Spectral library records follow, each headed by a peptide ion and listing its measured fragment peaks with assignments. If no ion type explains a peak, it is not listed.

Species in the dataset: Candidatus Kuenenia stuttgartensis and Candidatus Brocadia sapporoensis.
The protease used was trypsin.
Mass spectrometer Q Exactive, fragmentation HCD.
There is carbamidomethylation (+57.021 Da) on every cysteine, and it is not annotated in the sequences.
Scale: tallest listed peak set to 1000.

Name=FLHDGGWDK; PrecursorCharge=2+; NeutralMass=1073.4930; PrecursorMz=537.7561
84.082  1000 [Imm-K-17]
129.103  875 [y1-18]
86.097  746 [Imm-L/I]
110.072  604 [Imm-H]
120.081  521 [Imm-F]
147.113  362 [y1]
407.679  341 [y7(2+)]
130.087  284 [y1-17]
233.166  240 [a2]
677.292  194 [y6]
253.094  183 [int(HD)]
262.141  140 [y2]
562.265  139 [y5]
814.351  124 [y7]
159.092  96 [Imm-W]
101.108  93 [Imm-K]
398.221  68 [b3]
251.150  51 [int(LH)]
367.137  45 [int(HDGG)]
380.211  40 [b3-18]
244.129  40 [y2-18]
464.222  38 [y8(2+)]
88.040  35 [Imm-D]
261.161  28 [b2]
Confidence: 99%

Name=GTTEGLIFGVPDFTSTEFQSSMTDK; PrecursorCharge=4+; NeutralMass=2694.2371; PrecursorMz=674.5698
213.088  1000 [int(PD)]
668.294  951 [y6]
360.157  445 [int(PDF)]
363.190  437 [y3]
779.329  428 [y7-17]
185.093  415 [int(PD-28)]
943.416  410 [y8]
581.262  392 [y5]
262.141  326 [y2]
461.204  307 [int(PDFT)]
796.354  300 [y7]
778.331  259 [y7-18]
276.136  247 [int(FQ)]
541.266  214 [b6-18]
494.231  190 [y4]
288.120  181 [int(TEG)]
1260.540  172 [y11]
249.125  168 [int(FT)]
242.115  146 [b3-18]
1072.459  136 [y9]
654.351  132 [b7-18]
650.284  132 [y6-18]
231.115  129 [int(FT-18)]
858.440  129 [b9-18]
205.099  128 [int(FG)]
1173.517  128 [y10]
233.166  126 [int(IF-28)]
261.161  124 [int(IF)]
235.109  121 [int(DF-28)]
559.275  117 [b6]
548.239  115 [int(PDFTS)]
1361.590  104 [y12]
263.103  98 [int(DF)]
216.100  97 [int(QS)]
300.158  96 [int(EGL)]
221.129  89 [int(FT-28)]
203.103  89 [int(TT)]
Confidence: 99%

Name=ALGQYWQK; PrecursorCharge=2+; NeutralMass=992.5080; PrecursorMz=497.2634
86.097  1000 [Imm-L/I]
157.134  697 [a2]
129.103  208 [y1-18]
84.082  195 [Imm-K-17]
185.129  167 [b2]
186.088  129 [int(GQ)]
809.396  113 [y6]
147.113  112 [y1]
136.076  111 [Imm-Y]
349.152  101 [int(GQY)]
258.145  100 [y2-17]
130.087  85 [y1-17]
275.173  82 [y2]
159.092  75 [Imm-W]
257.162  64 [y2-18]
101.072  64 [Imm-Q]
461.253  64 [y3]
624.316  59 [y4]
84.045  49 [Imm-Q-17]
315.146  40 [int(WQ)]
171.113  27 [int(LG)]
535.232  25 [int(GQYW)]
143.118  22 [int(LG-28)]
792.366  18 [y6-17]
242.150  18 [b3]
Confidence: 99%